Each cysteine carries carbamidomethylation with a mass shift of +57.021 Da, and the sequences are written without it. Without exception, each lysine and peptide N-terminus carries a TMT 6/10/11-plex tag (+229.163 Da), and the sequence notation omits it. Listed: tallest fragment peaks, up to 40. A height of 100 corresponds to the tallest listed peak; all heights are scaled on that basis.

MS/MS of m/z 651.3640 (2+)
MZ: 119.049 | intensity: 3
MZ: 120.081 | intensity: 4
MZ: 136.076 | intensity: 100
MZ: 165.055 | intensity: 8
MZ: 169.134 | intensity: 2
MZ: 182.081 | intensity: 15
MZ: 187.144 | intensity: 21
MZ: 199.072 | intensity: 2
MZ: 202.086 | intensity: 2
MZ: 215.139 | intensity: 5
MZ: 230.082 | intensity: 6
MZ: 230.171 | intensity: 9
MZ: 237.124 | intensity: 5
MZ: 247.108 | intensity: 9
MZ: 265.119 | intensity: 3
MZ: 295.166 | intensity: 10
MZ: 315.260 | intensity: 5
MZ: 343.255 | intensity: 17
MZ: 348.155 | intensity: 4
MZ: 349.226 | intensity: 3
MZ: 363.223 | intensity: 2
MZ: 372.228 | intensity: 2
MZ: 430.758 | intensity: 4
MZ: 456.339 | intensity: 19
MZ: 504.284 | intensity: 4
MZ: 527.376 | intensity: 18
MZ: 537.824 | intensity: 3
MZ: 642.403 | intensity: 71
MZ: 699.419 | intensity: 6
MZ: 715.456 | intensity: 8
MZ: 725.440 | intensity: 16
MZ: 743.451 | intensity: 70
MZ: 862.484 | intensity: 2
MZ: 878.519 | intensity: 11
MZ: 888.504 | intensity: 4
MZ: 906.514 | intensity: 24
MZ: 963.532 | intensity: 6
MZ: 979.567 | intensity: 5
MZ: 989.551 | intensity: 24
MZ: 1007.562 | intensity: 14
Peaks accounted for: y1 +Y 182.081; y2 +L 295.166; b1 +L 343.255; b2 +L 456.339; b3 +A 527.376; b4 +D 642.403; b5 +T 743.451; b6 +Y 906.514; b7 +T 1007.562; b5-H2O 725.440; b6-H2O 888.504; b7-H2O 989.551; a1 315.260; a5 715.456; a6 878.519; a7 979.567; internal TL-CO 187.144; internal TL 215.139; internal TY-CO 237.124; internal TY-H2O 247.108; internal TY 265.119; immonium Y 136.076; intact tag 230.171
Leading candidate: LLADTYTLY
Estimated confidence: 0.99
Mods: only the fixed ones | Formula: C59[13C]4H97N10[15N]O18 | Calculated monoisotopic mass: 1300.7118 Da | Mass error: +1.3 ppm | Cleavages seen: 8 of 8 | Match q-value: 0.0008 | Measured neutral mass: 1300.713 Da | Termini: one end was not made by the enzyme

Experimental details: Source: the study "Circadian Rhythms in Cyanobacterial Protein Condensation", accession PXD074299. Sampled organism(s): Synechococcus elongatus PCC 7942 = FACHB-805. Recorded for this sample: strain: PCC 7942; time: dawn; extract: insoluble pellet fraction. For digestion, trypsin was used. Spectra from Orbitrap Fusion Lumos, fragmentation method HCD.